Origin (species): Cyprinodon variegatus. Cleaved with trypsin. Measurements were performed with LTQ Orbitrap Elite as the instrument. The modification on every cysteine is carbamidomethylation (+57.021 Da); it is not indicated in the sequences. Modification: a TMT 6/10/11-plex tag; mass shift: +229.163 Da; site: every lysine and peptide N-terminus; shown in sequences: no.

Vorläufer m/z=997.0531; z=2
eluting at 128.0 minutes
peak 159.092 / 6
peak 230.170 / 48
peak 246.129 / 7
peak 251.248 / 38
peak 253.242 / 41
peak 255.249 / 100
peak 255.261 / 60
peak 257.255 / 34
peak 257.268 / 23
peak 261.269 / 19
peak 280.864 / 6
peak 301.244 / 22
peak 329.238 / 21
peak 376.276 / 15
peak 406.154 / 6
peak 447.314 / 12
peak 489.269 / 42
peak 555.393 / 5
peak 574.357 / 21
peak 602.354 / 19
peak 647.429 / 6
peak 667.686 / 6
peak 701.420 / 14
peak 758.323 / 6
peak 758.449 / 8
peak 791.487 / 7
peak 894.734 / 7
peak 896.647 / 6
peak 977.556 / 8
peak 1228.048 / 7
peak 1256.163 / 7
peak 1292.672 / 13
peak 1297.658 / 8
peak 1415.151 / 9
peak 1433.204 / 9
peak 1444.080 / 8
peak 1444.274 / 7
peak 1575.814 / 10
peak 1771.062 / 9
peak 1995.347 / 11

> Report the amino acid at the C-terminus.
Lysine [K].

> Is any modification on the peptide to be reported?
No, there is none to report.

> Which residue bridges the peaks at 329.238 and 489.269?
Peak-to-peak difference 160.031; matches cysteine (C) with carbamidomethylation, residue mass 160.031.

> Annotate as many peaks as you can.
159.092 imm(W) | 230.170 tag ion | 301.244 a1+ | 329.238 b1+ | 376.276 y1+ | 447.314 y2+ | 489.269 b2+ | 574.357 a3+ | 602.354 b3+ | 647.429 y4+ | 701.420 b4+ | 758.449 b5+ | 791.487 y6+ | 977.556 y7+ | 1292.672 y11+

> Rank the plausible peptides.
VCIVGSGNWGSSIAK (very high, 99%)

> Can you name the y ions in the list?
y1, y2, y4, y6, y7 and y11.

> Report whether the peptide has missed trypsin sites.
None present.